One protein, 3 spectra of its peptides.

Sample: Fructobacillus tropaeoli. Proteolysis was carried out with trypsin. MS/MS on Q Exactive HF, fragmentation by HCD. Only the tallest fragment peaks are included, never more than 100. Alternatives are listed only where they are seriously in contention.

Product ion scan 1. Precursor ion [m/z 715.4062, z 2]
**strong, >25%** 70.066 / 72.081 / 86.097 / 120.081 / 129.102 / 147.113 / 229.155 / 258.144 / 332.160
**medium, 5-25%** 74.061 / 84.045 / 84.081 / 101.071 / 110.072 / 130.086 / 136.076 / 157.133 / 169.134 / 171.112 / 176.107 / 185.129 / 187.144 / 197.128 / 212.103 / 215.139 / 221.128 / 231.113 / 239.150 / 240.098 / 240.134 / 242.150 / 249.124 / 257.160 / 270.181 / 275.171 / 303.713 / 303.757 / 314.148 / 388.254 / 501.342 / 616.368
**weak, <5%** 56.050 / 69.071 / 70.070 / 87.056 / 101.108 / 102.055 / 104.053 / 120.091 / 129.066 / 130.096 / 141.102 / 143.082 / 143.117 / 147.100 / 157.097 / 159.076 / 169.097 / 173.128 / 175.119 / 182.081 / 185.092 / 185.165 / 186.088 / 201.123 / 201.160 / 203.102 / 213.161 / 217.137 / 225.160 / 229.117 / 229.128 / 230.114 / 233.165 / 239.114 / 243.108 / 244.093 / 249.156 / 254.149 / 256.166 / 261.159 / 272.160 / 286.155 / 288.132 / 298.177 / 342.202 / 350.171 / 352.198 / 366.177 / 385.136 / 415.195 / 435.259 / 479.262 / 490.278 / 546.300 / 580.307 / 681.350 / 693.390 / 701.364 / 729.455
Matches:
  FTTLTHLDIIQK, 99%
Peak assignments:
- 74.06: immonium T
- 84.05: immonium Q-NH3
- 84.08: immonium K-NH3
- 86.10: immonium L/I
- 101.07: immonium Q
- 101.11: immonium K
- 110.07: immonium H
- 120.08: immonium F
- 129.10: y1-H2O
- 130.09: y1-NH3
- 147.11: y1
- 185.09: int(TT-H2O)
- 187.14: int(TL-CO)
- 197.13: int(TL-H2O)
- 201.12: int(LD-CO)
- 203.10: int(TT)
- 215.14: int(TL)
- 221.13: a2
- 229.12: int(LD)
- 231.11: b2-H2O
- 239.11: int(TH)
- 242.15: int(IQ)
- 249.12: b2
- 257.16: y2-H2O
- 258.14: y2-NH3
- 275.17: y2
- 332.16: b3-H2O
- 342.20: int(LDI)
- 350.17: b3
- 352.20: int(LTH)
- 366.18: int(HLD)
- 388.25: y3
- 479.26: int(HLDI)
- 501.34: y4
- 546.30: b5-H2O
- 616.37: y5
- 701.36: b6
- 729.46: y6

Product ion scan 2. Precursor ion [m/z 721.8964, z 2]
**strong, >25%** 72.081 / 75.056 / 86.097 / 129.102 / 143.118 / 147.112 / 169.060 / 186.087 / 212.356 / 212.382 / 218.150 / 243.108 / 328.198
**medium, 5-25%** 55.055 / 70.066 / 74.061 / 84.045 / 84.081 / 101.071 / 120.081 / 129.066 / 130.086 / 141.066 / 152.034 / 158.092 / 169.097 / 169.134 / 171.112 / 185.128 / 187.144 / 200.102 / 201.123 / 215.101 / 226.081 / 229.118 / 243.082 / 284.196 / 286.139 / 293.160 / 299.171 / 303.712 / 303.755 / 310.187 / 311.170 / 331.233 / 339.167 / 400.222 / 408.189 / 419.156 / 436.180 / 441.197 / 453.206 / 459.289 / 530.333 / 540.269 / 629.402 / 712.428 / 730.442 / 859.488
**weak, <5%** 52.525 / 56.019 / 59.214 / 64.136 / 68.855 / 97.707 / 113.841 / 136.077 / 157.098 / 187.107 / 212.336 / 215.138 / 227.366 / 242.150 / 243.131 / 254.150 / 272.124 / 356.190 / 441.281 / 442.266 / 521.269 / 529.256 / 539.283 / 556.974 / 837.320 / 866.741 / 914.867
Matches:
  GQGIDLETVAQIAK, 99%
Peak assignments:
- 72.08: immonium V
- 74.06: immonium T
- 84.05: immonium E-H2O
- 84.08: immonium K-NH3
- 86.10: immonium L/I
- 101.07: immonium Q
- 129.10: y1-H2O
- 130.09: y1-NH3
- 143.12: int(GI-CO)
- 147.11: y1
- 158.09: a2
- 169.06: b2-NH3
- 171.11: int(GI)
- 185.13: int(IA)
- 186.09: b2
- 200.10: int(AQ)
- 201.12: y2-NH3
- 218.15: y2
- 226.08: b3-NH3
- 229.12: int(ID)
- 242.15: int(QI)
- 243.11: b3
- 286.14: int(GID)
- 299.17: int(QGI)
- 328.20: a4
- 331.23: y3
- 339.17: b4-NH3
- 356.19: b4
- 441.28: y4-H2O
- 442.27: y4-NH3
- 453.21: b5-H2O
- 459.29: y4
- 530.33: y5
- 629.40: y6
- 712.43: y7-H2O
- 730.44: y7
- 859.49: y8

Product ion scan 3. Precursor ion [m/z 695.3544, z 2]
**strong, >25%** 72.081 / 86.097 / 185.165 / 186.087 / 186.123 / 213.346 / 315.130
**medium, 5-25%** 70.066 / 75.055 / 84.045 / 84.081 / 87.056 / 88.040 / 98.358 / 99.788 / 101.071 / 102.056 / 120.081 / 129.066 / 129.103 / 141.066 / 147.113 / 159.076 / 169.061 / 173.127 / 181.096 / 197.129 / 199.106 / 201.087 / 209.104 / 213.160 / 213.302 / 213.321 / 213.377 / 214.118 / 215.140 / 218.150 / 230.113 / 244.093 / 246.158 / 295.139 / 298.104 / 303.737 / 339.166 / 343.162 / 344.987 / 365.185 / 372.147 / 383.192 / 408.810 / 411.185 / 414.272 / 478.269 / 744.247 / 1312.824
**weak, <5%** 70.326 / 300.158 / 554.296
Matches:
  ANEINADAILM[Oxidation]AK, 99%
Peak assignments:
- 84.05: immonium E-H2O
- 84.08: immonium K-NH3
- 86.10: immonium L/I
- 87.06: immonium N
- 88.04: immonium D
- 102.06: immonium E
- 129.10: y1-H2O
- 147.11: y1
- 169.06: b2-NH3
- 186.09: b2
- 218.15: y2
- 298.10: b3-NH3
- 300.16: int(DAI)
- 315.13: b3
- 365.19: y3
- 411.19: b4-NH3
- 414.27: y4-CH4SO
- 478.27: y4

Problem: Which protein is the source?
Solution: Uridylate kinase (pyrH, A0A3F3GXV0).

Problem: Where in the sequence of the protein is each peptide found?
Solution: GQGIDLETVAQIAK (23-36), ANEINADAILMAK (150-162), FTTLTHLDIIQK (182-193).

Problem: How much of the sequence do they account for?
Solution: They cover 16% of the protein, 39 of its 241 residues.